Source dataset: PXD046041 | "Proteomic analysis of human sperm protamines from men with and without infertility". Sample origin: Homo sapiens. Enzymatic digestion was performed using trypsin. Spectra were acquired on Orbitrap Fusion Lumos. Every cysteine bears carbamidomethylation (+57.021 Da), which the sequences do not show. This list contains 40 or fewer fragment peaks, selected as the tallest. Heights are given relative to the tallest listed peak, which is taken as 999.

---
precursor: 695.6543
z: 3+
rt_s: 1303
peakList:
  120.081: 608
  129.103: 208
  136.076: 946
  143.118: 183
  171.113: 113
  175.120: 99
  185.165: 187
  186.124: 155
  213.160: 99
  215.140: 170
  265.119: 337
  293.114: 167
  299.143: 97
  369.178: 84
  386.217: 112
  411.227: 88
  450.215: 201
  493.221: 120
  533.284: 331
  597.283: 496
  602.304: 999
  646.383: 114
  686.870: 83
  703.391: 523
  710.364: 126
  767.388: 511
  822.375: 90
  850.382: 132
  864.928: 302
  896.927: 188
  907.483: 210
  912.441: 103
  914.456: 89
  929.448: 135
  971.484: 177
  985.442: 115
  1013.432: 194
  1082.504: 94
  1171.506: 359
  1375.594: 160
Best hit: YENTREGYTGFGLFQM[Oxidation]R (secure, 99%)
Formula: C92H133N25O29S
Theoretical neutral mass: 2083.9422 Da
Explained intensity: 72%
Protein match: Lysozyme-like protein 4 (LYZL4, Q96KX0)
Protein's organism: Homo sapiens
Cleavage: one end was not made by the enzyme
Order taken from the database: Y1-E2, N3-G7, Q15-M16
Labelled peaks: {"120.08": "immonium F", "136.08": "immonium Y", "143.12": "int GL-CO", "171.11": "int GL", "175.12": "y1", "265.12": "a2", "293.11": "b2", "299.14": "y4++", "386.22": "y3-CH4SO", "450.22": "y3", "533.28": "y4-CH4SO", "597.28": "y4", "703.39": "y6-CH4SO", "710.36": "y5", "767.39": "y6", "822.38": "a7", "850.38": "b7", "864.93": "y15-CH4SO++", "896.93": "y15++", "907.48": "y8-CH4SO", "914.46": "y7", "971.48": "y8", "985.44": "a8", "1013.43": "b8", "1171.51": "b10", "1375.59": "b12"}